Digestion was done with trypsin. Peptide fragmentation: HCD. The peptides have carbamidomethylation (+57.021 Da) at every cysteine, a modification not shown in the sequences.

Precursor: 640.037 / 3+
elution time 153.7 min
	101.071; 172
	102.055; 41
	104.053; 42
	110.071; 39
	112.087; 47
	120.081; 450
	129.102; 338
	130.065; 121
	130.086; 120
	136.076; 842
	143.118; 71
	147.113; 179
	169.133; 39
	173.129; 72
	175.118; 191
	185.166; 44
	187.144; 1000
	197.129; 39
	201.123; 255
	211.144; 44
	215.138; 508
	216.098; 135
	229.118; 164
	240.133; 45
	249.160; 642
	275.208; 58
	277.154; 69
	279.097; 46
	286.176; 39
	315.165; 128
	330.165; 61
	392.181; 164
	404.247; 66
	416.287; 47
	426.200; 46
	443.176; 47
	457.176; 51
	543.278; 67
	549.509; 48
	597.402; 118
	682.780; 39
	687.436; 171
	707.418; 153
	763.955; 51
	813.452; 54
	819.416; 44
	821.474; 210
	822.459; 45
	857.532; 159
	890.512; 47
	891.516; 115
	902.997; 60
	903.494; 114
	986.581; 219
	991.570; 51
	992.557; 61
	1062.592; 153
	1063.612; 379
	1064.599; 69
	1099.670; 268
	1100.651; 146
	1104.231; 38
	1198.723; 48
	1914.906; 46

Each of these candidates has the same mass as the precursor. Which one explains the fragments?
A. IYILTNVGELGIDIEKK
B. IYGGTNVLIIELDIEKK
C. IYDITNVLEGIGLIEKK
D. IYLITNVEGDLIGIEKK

C - IYDITNVLEGIGLIEKK. Per candidate, the matched b and y ions number 6 for A, 7 for B, 15 for C and 7 for D.

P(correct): 99%
Interpreted peaks:
y(1): 147.113
y(2): 275.208
y(3): 404.247
y(6): 687.436
y(8): 857.532
y(9): 986.581
y(10): 1099.670
y(11): 1198.723
y(13)++: 707.418
y(14)++: 763.955
y(15)++: 821.474
y(16)++: 902.997
b(2): 277.154
b(3): 392.181
b(7): 819.416
y(1)-H2O: 129.102
y(1)-NH3: 130.086
a(2): 249.160
internal TNV: 315.165
internal DIT: 330.165
Imm-E: 102.055
Imm-Y: 136.076
y(16)++ M+1: 903.494